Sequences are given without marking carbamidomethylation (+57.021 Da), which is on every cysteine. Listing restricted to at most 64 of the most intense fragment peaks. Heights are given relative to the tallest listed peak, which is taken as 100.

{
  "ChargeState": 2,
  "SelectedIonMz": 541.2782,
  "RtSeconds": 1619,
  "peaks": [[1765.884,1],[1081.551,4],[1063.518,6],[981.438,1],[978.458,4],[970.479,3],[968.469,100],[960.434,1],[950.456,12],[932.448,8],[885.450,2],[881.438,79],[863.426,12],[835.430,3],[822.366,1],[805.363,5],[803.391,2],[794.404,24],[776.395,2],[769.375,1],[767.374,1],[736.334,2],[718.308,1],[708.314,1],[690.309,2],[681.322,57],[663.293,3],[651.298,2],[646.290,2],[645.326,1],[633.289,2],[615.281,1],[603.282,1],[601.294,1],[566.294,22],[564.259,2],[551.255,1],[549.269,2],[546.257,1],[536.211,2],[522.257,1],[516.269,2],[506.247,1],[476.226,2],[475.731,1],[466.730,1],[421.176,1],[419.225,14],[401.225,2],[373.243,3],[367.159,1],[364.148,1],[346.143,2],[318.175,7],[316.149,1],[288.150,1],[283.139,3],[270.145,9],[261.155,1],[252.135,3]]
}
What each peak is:
ion	m/z
y9+	968.469
y8+	881.438
y6+	681.322
y7+	794.404
y5+	566.294
y4+	419.225
y9-H2O+	950.456
y8-H2O+	863.426
b3-H2O+	270.145
y3+	318.175
precursor+	1081.551
y7-H2O+	776.395
y9-NH3++	476.226
y5-NH3+	549.269
b8-H2O+	803.391
b5+	516.269
y9-H2O++	475.731
internal-DFT	364.148
b6-H2O+	645.326
internal-SID	316.149
y2+	261.155
Suggested sequence: ISSIDFTGNK 99%
Elemental formula: C47H76N12O17; Calculated mass: 1080.5451 Da; Error: -3.0 ppm; Cleavages seen: 8 of 9; Neutral mass: 1080.542 Da

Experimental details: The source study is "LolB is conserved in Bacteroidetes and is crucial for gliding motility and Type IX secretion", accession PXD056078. Taxon: Flavobacterium johnsoniae. Proteins were subjected to digestion with trypsin. Spectrometer: timsTOF Pro.